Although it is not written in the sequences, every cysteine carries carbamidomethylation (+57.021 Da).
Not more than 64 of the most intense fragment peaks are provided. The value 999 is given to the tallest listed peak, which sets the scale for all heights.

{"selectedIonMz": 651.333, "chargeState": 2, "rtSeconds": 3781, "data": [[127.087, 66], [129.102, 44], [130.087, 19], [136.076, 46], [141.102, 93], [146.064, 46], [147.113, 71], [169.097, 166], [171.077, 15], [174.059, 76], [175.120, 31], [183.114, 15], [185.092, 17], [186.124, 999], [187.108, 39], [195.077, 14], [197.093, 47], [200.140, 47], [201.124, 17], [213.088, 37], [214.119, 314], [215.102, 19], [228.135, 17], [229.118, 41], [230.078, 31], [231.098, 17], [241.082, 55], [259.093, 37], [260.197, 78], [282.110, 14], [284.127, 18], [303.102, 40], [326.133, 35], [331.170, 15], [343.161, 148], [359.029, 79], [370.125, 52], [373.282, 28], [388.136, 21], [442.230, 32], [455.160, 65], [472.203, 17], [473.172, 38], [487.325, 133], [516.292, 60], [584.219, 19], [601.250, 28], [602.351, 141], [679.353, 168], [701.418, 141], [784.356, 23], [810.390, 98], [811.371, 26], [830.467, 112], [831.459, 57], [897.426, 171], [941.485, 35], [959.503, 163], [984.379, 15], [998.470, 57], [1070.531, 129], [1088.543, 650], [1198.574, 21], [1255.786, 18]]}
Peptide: NVEEEVDNILK
Posterior probability: 99%
Modified residues: none
Formula: C55H92N14O22
Matched intensity: 70%
Cleavages seen: 9 of 10
Organism: Plasmodium falciparum
Residues whose order the peaks leave open: N1-V2
Peaks accounted for:
186.124,a2
1088.543,y9
214.119,b2
959.503,y8
343.161,b3
602.351,y5
701.418,y6
487.325,y4
1070.531,y9-H2O
830.467,y7
260.197,y2
147.113,y1
241.082,internal EE-H2O
370.125,internal EEE-H2O
197.093,b2-NH3
200.140,internal NI-CO
129.102,y1-H2O
229.118,internal VE
187.108,internal VD-CO
259.093,internal EE
941.485,y8-H2O
326.133,b3-NH3
442.230,internal VDNI
230.078,internal DN
601.250,b5
373.282,y3
388.136,internal EEE
215.102,internal VD
130.087,y1-NH3
584.219,b5-NH3
228.135,internal NI
472.203,b4
231.098,internal EE-CO
201.124,internal VE-CO

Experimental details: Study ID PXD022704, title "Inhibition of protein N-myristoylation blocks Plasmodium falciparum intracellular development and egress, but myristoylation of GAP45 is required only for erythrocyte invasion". In terms of species, the sample is from Plasmodium falciparum 3D7. Protease: trypsin. MS instrument: Q Exactive.